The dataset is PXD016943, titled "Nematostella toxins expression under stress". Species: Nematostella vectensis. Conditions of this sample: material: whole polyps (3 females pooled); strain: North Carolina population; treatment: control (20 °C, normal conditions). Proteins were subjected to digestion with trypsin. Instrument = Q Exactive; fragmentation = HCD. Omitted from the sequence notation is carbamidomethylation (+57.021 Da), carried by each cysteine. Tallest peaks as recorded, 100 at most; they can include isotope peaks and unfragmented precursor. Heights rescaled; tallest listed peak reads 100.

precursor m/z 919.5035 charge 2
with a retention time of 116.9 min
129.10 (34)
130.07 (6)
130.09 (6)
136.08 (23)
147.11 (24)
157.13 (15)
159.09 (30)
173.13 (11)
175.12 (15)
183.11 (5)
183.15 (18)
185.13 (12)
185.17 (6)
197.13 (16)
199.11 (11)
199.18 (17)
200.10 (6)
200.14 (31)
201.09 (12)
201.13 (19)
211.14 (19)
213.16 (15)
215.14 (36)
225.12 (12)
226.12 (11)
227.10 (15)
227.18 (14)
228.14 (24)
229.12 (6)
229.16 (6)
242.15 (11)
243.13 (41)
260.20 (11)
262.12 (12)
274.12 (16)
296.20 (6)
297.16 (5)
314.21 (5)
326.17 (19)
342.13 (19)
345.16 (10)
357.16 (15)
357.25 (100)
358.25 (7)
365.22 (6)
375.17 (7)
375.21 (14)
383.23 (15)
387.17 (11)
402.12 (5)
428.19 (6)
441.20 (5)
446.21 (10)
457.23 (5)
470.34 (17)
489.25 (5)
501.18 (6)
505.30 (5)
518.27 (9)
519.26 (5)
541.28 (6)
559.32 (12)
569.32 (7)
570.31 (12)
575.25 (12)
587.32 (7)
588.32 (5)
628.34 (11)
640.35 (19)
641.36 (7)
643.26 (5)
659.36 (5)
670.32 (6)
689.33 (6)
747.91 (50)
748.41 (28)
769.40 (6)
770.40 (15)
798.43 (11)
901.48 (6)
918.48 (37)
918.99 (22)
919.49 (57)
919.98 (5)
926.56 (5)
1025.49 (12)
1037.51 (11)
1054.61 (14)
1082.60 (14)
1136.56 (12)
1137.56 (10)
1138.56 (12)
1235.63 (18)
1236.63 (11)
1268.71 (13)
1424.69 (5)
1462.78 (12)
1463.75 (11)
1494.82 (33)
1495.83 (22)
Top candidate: ELTPEDVQEDVIIPLK (99%)
PTMs: none
Calculated mass: 1836.9721 Da
Cleavages seen: 9 of 15
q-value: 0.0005
Peptide ends: one end was not made by the enzyme
Residues whose order the peaks leave open: E1-L2, P4-E5, D6-V7, E9-I12
Peak labels: 147.11: y1 | 260.20: y2 | 357.25: y3 | 470.34: y4 | 926.56: y8 | 1054.61: y9 | 1268.71: y11 | 1494.82: y13 | 747.91: y13 2+ | 798.43: y14 2+ | 243.13: b2 | 129.10: y1-H2O | 130.09: y1-NH3 | 225.12: b2-H2O | 326.17: b3-H2O | 215.14: a2 | 919.49: precursor 2+ | 342.13: int PED | 441.20: int PEDV | 457.23: int EDVI | 358.25: y3 isotope | 748.41: y13 2+ isotope